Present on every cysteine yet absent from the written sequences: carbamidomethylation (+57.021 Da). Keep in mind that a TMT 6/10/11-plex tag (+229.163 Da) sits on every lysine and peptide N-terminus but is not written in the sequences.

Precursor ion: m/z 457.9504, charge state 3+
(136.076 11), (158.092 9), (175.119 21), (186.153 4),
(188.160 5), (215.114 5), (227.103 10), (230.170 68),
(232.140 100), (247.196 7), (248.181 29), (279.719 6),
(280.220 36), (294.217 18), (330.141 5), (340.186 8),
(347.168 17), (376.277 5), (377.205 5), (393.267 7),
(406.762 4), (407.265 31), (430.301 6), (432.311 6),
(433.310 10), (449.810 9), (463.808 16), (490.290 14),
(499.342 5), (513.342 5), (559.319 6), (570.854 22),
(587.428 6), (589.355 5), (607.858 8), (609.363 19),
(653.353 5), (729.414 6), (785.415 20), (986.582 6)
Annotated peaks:
mz,ion
175.119,y1
232.140,y2
347.168,y3
559.319,y5
785.415,y7
587.428,b1
294.217,b1++
407.265,b3++
463.808,b4++
513.342,b5++
570.854,b6++
158.092,y1-NH3
215.114,y2-NH3
330.141,y3-NH3
227.103,int. PE
340.186,int. PEL
230.170,whole tag
Match: KPELVN(deam)GR
How sure: almost certain
PTMs: deamidation on N6
Calculated mass: 1370.8287 Da
Precursor mass error: +0.5 ppm
Intensity explained: 63%
Bond coverage: 6 of 7
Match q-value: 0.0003
Protein: C4b-binding protein alpha chain (C4BPA, P04003)
Location: 486-493
Taxon: Homo sapiens

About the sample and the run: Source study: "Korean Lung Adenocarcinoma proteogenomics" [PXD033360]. The specimen is from Homo sapiens. The protease used was trypsin. The instrument was Q Exactive, and the fragmentation method was HCD.